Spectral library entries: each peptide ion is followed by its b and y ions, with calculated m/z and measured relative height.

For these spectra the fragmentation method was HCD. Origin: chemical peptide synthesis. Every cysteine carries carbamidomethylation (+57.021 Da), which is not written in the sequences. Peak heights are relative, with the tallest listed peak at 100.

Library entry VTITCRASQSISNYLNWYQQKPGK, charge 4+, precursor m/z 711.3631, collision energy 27
147.11   4 (y1)
201.12   47 (b2)
204.13   4 (y2)
301.19   34 (y3)
415.26   3 (b4)
424.73   3 (y7++)
429.28   7 (y4)
509.26   6 (b9++)
517.77   6 (y8++)
552.78   6 (b10++)
557.34   4 (y5)
574.80   10 (y9++)
609.32   3 (b11++)
631.34   7 (y10++)
652.84   1 (b12++)
685.40   6 (y6)
709.86   3 (b13++)
712.87   6 (y11++)
756.72   1 (y19+++)
769.89   6 (y12++)
791.39   4 (b14++)
802.42   1 (b7)
810.07   18 (y20+++)
813.41   34 (y13++)
843.75   68 (y21+++)
848.46   18 (y7)
869.95   4 (y14++)
880.44   1 (b22+++)
881.44   100 (y22+++)
889.46   4 (b8)
904.95   3 (b16++)
913.47   15 (y15++)
915.13   53 (y23+++)
977.49   1 (y16++)
1017.51   9 (b9)
1021.01   1 (y17++)
1034.54   10 (y8)
1104.55   6 (b10)
1148.58   15 (y9)
1261.67   6 (y10)

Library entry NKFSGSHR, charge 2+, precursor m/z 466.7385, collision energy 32
175.12   20 (y1)
243.15   11 (b2)
312.18   3 (y2)
345.67   1 (y6++)
390.21   11 (b3)
399.21   2 (y3)
409.72   11 (y7++)
456.23   11 (y4)
543.26   63 (y5)
690.33   100 (y6)
818.43   1 (y7)

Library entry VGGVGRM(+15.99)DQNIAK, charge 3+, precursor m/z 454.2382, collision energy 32
147.11   28 (y1)
157.10   18 (b2)
214.12   5 (b3)
218.15   32 (y2)
331.23   4 (y3)
524.76   11 (y9++)
572.28   8 (b11++)
573.34   8 (y5)
574.30   6 (y10++)
602.81   17 (y11++)
631.32   100 (y12++)

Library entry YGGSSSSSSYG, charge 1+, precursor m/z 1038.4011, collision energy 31
221.09   53 (b2)
239.10   74 (y2)
278.11   67 (b3)
326.13   29 (y3)
365.15   100 (b4)
413.17   18 (y4)
452.18   67 (b5)
500.20   23 (y5)
539.21   56 (b6)
587.23   26 (y6)
626.24   42 (b7)
674.26   17 (y7)
713.27   21 (b8)
800.31   30 (b9)
818.32   11 (y9)
875.34   15 (y10)
963.37   12 (b10)

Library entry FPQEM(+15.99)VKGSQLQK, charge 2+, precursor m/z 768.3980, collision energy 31
147.11   17 (y1)
245.13   18 (b2)
275.17   23 (y2)
388.26   11 (y3)
502.23   19 (b4)
646.34   15 (y11++)
649.27   12 (b5)
660.37   35 (y6)
694.86   100 (y12++)
748.33   16 (b6)
788.46   21 (y7)
887.53   20 (y8)
1034.57   9 (y9)
1148.54   11 (b10)
1163.61   13 (y10)
1291.67   12 (y11)

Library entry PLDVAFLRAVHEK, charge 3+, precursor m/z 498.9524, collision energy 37
147.11   57 (y1)
207.11   2 (y3++)
211.14   49 (b2)
276.16   71 (y2)
326.17   73 (b3)
413.21   60 (y3)
425.24   10 (b4)
426.76   4 (y7++)
456.77   7 (b8++)
492.29   19 (b9++)
496.28   7 (b5)
500.29   16 (y8++)
512.28   22 (y4)
535.81   45 (y9++)
541.82   2 (b10++)
583.32   16 (y5)
585.34   77 (y10++)
610.35   2 (b11++)
642.86   100 (y11++)
643.34   66 (b6)
699.40   70 (y12++)
739.42   22 (y6)
852.51   35 (y7)
912.53   4 (b8)
983.57   17 (b9)
999.57   55 (y8)
1070.61   75 (y9)
1082.64   16 (b10)
1169.68   12 (y10)
1284.71   11 (y11)

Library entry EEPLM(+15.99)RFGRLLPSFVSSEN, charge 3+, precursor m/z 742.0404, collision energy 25
133.06   64 (y1)
259.09   8 (b2)
262.10   15 (y2)
349.14   12 (y3)
436.17   18 (y4)
535.24   4 (y5)
679.87   29 (b11++)
771.91   12 (b13++)
845.44   57 (b14++)
866.39   9 (y8)
894.98   84 (b15++)
938.49   52 (b16++)
982.01   41 (b17++)
983.51   19 (y17++)
1046.53   100 (b18++)

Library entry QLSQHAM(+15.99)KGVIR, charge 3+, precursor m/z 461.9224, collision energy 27
175.12   8 (y1)
242.15   6 (b2)
286.70   4 (y5++)
288.20   6 (y2)
329.18   3 (b3)
360.22   11 (y6++)
387.27   4 (y3)
395.73   18 (y7++)
444.29   32 (y4)
464.26   38 (y8++)
528.29   5 (y9++)
571.81   100 (y10++)
572.39   8 (y5)
628.35   19 (y11++)
719.42   4 (y6)
790.46   4 (y7)
927.52   2 (y8)

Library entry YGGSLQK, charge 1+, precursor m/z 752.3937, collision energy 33
147.11   16 (y1)
221.09   26 (b2)
275.17   100 (y2)
278.11   37 (b3)
365.15   82 (b4)
388.26   54 (y3)
475.29   29 (y4)
478.23   47 (b5)
532.31   38 (y5)
589.33   41 (y6)
606.29   32 (b6)

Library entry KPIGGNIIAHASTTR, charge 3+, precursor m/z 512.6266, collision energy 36
175.12   11 (y1)
226.15   17 (b2)
336.67   35 (y6++)
339.24   7 (b3)
372.19   12 (y7++)
377.21   4 (y3)
428.74   4 (y8++)
453.28   3 (b5)
464.25   40 (y4)
485.28   3 (y9++)
501.30   3 (b10++)
535.28   87 (y5)
567.32   23 (b6)
570.81   6 (y11++)
599.32   39 (y12++)
655.86   23 (y13++)
672.34   68 (y6)
680.41   30 (b7)
704.39   14 (y14++)
743.38   100 (y7)
793.49   5 (b8)
856.46   61 (y8)
864.53   11 (b9)
969.55   8 (y9)
1083.59   4 (y10)
1140.61   6 (y11)
1197.63   30 (y12)
1310.72   4 (y13)